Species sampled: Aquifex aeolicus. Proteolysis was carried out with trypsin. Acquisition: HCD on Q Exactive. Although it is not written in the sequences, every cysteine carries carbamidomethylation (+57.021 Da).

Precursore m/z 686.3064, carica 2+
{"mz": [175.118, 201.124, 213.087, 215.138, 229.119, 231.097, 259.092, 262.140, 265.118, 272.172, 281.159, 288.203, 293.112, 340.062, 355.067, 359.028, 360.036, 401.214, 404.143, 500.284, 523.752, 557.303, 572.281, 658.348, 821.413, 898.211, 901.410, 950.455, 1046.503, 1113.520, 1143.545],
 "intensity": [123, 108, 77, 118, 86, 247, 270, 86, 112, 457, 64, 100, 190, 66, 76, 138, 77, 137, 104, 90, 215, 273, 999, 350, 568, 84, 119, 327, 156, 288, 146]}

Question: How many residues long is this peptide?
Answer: 11 residues long.

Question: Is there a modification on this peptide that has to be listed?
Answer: No, none to report.

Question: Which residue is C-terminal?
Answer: Arginine, written R.

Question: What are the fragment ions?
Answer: 175.12 (y1 +R), 272.17 (y2 +P), 401.21 (y3 +E), 500.28 (y4 +V), 557.30 (y5 +G), 658.35 (y6 +T), 821.41 (y7 +Y), 950.46 (y8 +E), 1113.52 (y9 +Y), 259.09 (b2 +EE), 404.14 (b3-H2O), 231.10 (a2), 201.12 (internal VE-CO), 229.12 (internal VE), 265.12 (internal YT), 293.11 (internal EY)

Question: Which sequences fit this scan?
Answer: EEYEYTGVEPR - 99%

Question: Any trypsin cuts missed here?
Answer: The peptide contains none.

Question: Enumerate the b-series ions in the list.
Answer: b2.